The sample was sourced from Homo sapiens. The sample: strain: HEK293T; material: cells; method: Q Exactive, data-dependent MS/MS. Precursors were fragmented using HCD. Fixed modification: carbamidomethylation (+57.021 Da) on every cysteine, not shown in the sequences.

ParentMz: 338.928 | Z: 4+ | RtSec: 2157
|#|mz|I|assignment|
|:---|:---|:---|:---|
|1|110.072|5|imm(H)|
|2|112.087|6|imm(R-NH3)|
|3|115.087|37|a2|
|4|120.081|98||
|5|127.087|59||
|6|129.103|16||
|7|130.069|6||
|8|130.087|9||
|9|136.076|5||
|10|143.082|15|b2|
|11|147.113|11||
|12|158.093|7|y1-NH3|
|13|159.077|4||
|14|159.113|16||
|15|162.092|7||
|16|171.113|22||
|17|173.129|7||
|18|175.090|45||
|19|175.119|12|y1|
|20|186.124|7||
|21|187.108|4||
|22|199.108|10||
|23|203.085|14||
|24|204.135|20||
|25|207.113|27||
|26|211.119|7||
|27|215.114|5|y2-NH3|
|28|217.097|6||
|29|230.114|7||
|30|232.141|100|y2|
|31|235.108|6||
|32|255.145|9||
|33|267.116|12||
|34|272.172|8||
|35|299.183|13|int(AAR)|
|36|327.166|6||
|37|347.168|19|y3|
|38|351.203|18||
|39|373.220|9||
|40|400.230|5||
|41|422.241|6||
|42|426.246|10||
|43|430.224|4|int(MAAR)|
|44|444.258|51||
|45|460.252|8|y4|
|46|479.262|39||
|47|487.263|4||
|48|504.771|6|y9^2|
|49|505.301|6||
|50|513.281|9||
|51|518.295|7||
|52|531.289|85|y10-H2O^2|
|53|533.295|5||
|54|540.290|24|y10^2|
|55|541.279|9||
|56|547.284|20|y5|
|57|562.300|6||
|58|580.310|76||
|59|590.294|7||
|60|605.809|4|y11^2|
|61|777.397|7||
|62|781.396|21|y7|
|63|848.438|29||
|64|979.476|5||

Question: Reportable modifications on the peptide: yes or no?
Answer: Nope.

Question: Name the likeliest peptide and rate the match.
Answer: AAMAARPHSIDGR (0.99)

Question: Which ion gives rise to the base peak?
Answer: Identity of m/z 232.141: y2 - the last 2 residues (GR), charge 1+.

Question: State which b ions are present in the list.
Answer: b2.

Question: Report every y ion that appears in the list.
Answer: y1, y2, y3, y4, y5, y7, y9, y10 and y11.

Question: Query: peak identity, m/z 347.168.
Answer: m/z 347.168 is y3: the last 3 residues (DGR), charge 1+.